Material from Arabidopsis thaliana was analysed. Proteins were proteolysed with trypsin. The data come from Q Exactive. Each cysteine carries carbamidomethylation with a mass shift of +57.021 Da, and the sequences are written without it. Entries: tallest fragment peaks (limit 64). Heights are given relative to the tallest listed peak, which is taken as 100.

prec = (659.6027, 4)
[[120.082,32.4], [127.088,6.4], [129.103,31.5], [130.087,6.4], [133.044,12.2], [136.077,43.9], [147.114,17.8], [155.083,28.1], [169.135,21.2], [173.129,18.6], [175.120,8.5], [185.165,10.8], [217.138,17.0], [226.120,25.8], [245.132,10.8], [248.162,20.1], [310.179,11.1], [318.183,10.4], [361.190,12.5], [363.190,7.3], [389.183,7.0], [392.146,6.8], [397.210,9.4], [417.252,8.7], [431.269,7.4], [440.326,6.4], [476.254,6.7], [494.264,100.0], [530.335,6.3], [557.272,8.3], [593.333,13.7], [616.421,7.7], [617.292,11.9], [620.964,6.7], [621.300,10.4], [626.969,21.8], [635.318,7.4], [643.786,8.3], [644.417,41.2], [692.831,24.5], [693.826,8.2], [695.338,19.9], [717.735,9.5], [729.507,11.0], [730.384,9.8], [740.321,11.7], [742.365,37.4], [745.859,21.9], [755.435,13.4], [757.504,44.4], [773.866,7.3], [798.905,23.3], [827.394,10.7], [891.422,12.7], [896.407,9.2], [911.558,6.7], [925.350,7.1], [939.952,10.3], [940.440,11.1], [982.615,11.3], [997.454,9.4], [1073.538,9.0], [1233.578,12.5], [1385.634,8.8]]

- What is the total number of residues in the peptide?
  Residue count: 24.

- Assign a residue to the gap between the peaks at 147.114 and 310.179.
  Gap: 163.065 | Match: tyrosine (Y) | Residue mass: 163.063

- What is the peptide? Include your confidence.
  KVVIFGLPGAYTGVCSQQHVPSYK, probability 99%

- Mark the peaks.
  y4: 494.264
b7: 757.504
imm Y: 136.077
b6: 644.417
imm F: 120.082
y1-H2O: 129.103
PG internal: 155.083
PGA internal: 226.120
y13++: 745.859
y17+++: 626.969
y12++: 695.338
y1: 147.114
y5: 593.333
y16++: 891.422
y10: 1233.578
imm C(cam): 133.044
y10++: 617.292
b10: 982.615
y2: 310.179
a7: 729.507
y14++: 827.394
IFG internal: 318.183
y17++: 939.952
y3: 397.210
y9: 1073.538
VIFG internal: 417.252
a6: 616.421
IFGL internal: 431.269
PGAY internal: 389.183
y4-H2O: 476.254
b4: 440.326
y1-NH3: 130.087
PG-CO internal: 127.088